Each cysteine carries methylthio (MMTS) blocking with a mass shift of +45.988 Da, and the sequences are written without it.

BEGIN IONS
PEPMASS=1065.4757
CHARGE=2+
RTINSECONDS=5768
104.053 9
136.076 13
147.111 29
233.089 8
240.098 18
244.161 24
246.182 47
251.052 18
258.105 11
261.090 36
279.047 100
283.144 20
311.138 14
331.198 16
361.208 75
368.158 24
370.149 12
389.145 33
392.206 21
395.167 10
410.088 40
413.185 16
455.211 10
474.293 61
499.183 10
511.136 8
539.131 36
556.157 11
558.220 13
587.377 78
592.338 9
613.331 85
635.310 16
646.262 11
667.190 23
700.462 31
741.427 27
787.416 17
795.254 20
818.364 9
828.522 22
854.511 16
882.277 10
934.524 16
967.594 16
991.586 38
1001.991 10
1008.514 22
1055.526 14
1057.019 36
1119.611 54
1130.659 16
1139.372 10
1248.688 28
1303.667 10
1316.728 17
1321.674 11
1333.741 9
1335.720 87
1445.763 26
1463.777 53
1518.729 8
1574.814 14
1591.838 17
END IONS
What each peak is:
y1 +K 147.111
y2 +V 246.182
y3 +D 361.208
y4 +L 474.293
y5 +L 587.377
y6 +I 700.462
y7 +Q 828.522
y8 +Y 991.586
y10 +QE 1248.688
y11 +S 1335.720
y12 +Q 1463.777
y13 +Q 1591.838
b2 +CE 279.047
b3 +M 410.088
b4 +E 539.131
b5 +Q 667.190
b6 +Q 795.254
b7 +S 882.277
b9 +QE 1139.372
y12-H2O 1445.763
y13-NH3 1574.814
y13-H2O++ 787.416
a2 251.052
a4 511.136
int(EM) 261.090
immonium M 104.053
immonium Y 136.076
Ranking:
1. CEMEQQSQEYQILLDVK, highly likely, 90%
Mods: only the fixed ones
Error: -5.2 ppm
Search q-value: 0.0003
Residues the ladder does not order: C1-E2, Q8-E9

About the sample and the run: The material is from Paramecium triaurelia. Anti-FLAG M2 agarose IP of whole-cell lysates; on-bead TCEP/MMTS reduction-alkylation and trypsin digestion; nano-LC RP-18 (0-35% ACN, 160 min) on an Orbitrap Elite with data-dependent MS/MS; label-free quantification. Conditions of this sample: strain: 51; material: whole cells; time: about 1.5 h before onset of autogamy; extract: anti-FLAG immunoprecipitation. The peptides come from proteins digested with trypsin. Measured on LTQ Orbitrap Elite.